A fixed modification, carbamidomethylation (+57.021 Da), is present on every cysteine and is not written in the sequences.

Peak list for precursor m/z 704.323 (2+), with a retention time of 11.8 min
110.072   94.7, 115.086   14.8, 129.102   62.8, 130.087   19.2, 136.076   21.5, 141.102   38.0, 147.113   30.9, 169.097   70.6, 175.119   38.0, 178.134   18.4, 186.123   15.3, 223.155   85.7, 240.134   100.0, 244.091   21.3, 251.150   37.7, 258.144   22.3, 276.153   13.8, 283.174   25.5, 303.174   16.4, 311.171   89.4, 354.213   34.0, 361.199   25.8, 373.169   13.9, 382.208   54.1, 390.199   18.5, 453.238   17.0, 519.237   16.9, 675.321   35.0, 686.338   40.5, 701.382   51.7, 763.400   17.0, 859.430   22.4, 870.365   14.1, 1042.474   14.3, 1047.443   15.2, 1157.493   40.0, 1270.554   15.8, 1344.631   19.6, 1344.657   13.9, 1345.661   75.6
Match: HIDTATSYENEK [99%]
Modifications: none
Molecular formula: C59H90N16O24
Theoretical neutral mass: 1406.6314 Da
Intensity explained: 36%
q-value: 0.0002
Neutral mass: 1406.631 Da
Residues whose order the peaks leave open: T4-Y8
Fragment annotation:
110.07,imm(H)
129.10,y1-H2O
130.09,y1-NH3
136.08,imm(Y)
147.11,y1
223.16,a2
251.15,b2
258.14,y2-H2O
276.15,y2
373.17,y3-NH3
390.20,y3
519.24,y4
1042.47,y9
1157.49,y10
1270.55,y11

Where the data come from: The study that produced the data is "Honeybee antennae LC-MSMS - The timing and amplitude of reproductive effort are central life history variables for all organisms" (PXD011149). The origin of the sample is Apis mellifera. The protein sample was treated with trypsin for digestion. The instrument in this experiment was Q Exactive.